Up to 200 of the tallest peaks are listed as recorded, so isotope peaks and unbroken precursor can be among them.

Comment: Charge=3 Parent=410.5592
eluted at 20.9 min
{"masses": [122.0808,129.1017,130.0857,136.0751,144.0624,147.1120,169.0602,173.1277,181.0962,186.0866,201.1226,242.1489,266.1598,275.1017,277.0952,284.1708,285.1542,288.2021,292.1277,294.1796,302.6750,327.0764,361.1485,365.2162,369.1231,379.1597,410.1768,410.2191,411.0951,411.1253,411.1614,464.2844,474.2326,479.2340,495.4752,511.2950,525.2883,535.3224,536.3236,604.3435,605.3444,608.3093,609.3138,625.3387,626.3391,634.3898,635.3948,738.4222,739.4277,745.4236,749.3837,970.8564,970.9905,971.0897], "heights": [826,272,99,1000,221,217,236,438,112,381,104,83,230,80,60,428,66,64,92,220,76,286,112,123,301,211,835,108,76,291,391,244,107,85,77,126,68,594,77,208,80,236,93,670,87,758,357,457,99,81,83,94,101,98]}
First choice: YQSLINNIHK
Match probability: 99%
Calculated mass: 1228.6564 Da | Precursor mass error: -0.5 ppm | Intensity explained: 37% | From protein: Uncharacterized protein (SS50377_18818, V6LBF0) | Location: 444-453 | Protein's organism: Spironucleus salmonicida | Measured neutral mass: 1228.656 Da | Order not fixed by the main ion series: Y1-Q2, N7-I8
Ions assigned: y1 (147.1120), y2 (284.1708), y4 (511.2950), y5 (625.3387), y6 (738.4222), b2 (292.1277), b3 (379.1597), y1-18 (129.1017), y1-17 (130.0857), y2-18 (266.1598), y5-17 (608.3093), y9-17^2+ (525.2883), b2-17 (275.1017), b3-18 (361.1485), b4-18 (474.2326), int(NNIH) (479.2340), imm Y (136.0751), y5-17 isotope (609.3138), y5 isotope (626.3391), y6 isotope (739.4277)

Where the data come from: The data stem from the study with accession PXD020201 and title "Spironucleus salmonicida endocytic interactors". Organism(s): Spironucleus salmonicida. Sample details: extract: native anti-HA co-immunoprecipitation eluate. Protease used: trypsin. Instrument | Orbitrap Fusion Lumos.